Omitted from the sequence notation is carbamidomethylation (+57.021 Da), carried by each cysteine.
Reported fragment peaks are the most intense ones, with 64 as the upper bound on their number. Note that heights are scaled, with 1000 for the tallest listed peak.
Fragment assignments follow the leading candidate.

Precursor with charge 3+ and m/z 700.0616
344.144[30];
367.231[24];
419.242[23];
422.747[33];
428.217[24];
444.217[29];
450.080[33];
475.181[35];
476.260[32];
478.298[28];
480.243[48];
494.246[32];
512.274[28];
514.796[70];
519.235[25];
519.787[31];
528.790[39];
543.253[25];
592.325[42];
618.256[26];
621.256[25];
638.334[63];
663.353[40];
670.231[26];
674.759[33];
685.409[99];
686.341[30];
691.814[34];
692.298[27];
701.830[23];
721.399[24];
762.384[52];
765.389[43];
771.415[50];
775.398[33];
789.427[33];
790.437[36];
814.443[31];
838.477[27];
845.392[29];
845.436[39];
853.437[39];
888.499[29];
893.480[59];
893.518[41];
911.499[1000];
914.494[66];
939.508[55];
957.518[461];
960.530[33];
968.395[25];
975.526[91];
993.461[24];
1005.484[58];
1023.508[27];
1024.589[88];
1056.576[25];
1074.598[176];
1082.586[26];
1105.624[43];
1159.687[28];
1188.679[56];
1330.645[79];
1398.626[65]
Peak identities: 685.41 = y(6), 814.44 = y(7), 911.50 = y(8), 1024.59 = y(9), 789.43 = b(8), 888.50 = b(9), 975.53 = b(10), 1074.60 = b(11), 893.48 = y(8)-H2O, 1105.62 = y(10)-H2O, 419.24 = b(4)-H2O, 476.26 = b(5)-H2O, 771.42 = b(8)-H2O, 957.52 = b(10)-H2O, 1056.58 = b(11)-H2O, 528.79 = b(11)-H2O^2, 480.24 = int. PEGPV
Plausible peptides: {"LSVHGPPTVSVLPEGPVWVK": "fairly high, 90%"}
Mods: none
Molecular formula: C99H156N24O26
Theoretical neutral mass: 2097.1623 Da
Bonds covered: 7 of 19
Organism: Homo sapiens
Cleavage: one end was not made by the enzyme
Residues whose order the peaks leave open: L1-T8, G15-K20

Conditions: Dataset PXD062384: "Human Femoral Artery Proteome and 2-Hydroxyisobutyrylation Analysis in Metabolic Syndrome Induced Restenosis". Sampled organism(s): Homo sapiens. Digestion enzyme: trypsin. The instrument was timsTOF Pro. Charge deconvolution was applied to those fragments whose charge was readable.